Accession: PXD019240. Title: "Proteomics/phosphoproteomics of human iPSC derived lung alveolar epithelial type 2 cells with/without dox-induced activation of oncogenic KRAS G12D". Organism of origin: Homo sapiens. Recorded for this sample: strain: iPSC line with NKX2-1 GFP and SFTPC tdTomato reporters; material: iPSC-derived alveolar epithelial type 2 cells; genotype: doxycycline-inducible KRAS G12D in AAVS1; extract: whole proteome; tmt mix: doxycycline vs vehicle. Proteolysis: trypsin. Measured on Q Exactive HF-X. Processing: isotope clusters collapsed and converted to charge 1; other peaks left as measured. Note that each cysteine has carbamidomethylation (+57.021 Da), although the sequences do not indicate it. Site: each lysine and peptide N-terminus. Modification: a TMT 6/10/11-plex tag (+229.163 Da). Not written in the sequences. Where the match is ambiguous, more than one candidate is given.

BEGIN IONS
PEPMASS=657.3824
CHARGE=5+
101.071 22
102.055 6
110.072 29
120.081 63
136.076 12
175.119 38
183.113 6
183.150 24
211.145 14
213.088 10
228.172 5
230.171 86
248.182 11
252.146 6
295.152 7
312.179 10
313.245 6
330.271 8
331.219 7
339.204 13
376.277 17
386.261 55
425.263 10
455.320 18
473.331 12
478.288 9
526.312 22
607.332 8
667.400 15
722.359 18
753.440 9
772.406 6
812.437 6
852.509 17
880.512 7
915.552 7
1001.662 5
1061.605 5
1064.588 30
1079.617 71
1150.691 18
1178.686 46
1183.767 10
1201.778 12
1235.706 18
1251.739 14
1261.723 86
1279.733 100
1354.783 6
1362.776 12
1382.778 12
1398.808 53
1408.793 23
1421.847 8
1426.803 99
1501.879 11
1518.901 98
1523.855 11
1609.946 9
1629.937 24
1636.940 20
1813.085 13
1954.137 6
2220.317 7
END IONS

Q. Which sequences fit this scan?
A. TFEDKVTFPLQPKPDVNLTIHR (firm)

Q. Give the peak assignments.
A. [(101.071, "immonium Q"), (102.055, "immonium E"), (110.072, "immonium H"), (120.081, "immonium F"), (175.119, "y1"), (183.150, "internal PL-CO"), (211.145, "internal PL"), (213.088, "internal PD"), (230.171, "tag ion"), (295.152, "y2-NH3"), (312.179, "y2"), (331.219, "b1"), (339.204, "internal PLQ"), (425.263, "y3"), (455.320, "internal PK"), (478.288, "b2"), (526.312, "y4"), (607.332, "b3"), (667.400, "internal PKPD"), (722.359, "b4"), (753.440, "y6"), (852.509, "y7"), (880.512, "internal PKPDVN"), (1061.605, "b5-H2O"), (1064.588, "y9"), (1079.617, "b5"), (1150.691, "a6"), (1178.686, "b6"), (1251.739, "a7"), (1261.723, "b7-H2O"), (1279.733, "b7"), (1398.808, "a8"), (1408.793, "b8-H2O"), (1421.847, "y10"), (1426.803, "b8"), (1501.879, "y11-NH3"), (1518.901, "y11"), (1523.855, "b9"), (1629.937, "y12-NH3"), (1636.940, "b10")]

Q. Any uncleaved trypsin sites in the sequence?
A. missed=1; after K5.

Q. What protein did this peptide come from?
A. von Willebrand factor A domain-containing protein 5A (VWA5A, O00534), residues 526 to 547.

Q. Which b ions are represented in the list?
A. b1, b2, b3, b4, b5, b6, b7, b8, b9 and b10.

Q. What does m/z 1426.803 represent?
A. At m/z 1426.803: b8, corresponding to the first 8 residues (TFEDKVTF), charge 1+.